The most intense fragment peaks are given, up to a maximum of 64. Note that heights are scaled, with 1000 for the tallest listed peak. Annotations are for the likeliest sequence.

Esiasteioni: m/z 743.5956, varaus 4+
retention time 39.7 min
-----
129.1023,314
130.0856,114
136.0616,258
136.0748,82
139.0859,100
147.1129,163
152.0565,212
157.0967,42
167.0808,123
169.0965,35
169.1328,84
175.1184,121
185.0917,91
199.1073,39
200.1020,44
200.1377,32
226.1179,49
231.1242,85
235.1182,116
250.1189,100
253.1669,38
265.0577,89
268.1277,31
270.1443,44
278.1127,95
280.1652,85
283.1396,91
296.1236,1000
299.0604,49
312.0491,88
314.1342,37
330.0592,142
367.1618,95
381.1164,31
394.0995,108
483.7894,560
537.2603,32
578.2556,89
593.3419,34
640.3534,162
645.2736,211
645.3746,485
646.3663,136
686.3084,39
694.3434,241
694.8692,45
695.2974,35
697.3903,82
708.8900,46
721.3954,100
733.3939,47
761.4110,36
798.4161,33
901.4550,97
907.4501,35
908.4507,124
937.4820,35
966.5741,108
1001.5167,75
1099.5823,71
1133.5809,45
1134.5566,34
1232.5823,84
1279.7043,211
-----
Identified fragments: 147.1129 (y1 +K); 697.3903 (y6); 966.5741 (y8 +IR); 483.7894 (y8(2+)); 1279.7043 (y11 +PTD); 640.3534 (y11(2+)); 708.8900 (y12(2+) +H); 937.4820 (y16(2+)); 1001.5167 (y17(2+) +Q); 1099.5823 (y19(2+) +PV); 733.3939 (y19(3+)); 265.0577 (b2 +S[+79.9663]P); 394.0995 (b3 +E); 129.1023 (y1-H2O); 130.0856 (y1-NH3); 167.0808 (b2-H3PO4); 296.1236 (b3-H3PO4); 367.1618 (b4-H3PO4); 199.1073 (internal-PT); 200.1020 (internal-AQ); 200.1377 (internal-AK); 235.1182 (internal-HP); 314.1342 (internal-PTD); 381.1164 (internal-AQT[+79.9663])
Proposed peptide: S[+79.9663]PEAQT[+79.9663]PVQEEAKHPTDIRPPEQVK
Est. probability: 0.90
Chemical formula: C121H197N35O48P2
Calculated mass: 2970.3525 Da
Cleavages seen: 10 of 24
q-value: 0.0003
Source protein: Neurofilament heavy polypeptide (Nefh, P19246)
Position in protein: 834-858
Species: Mus musculus
Order taken from the database: S1-P2, A4-T6, P7-V8, E10-K13, P15-D17, I18-R19, P20-V24

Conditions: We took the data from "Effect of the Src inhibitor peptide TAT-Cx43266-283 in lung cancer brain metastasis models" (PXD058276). Material from Mus musculus was analysed. Sample conditions: extract: phosphopeptides (titanium dioxide enrichment). The peptides result from digestion with trypsin. MS/MS acquired on Q Exactive.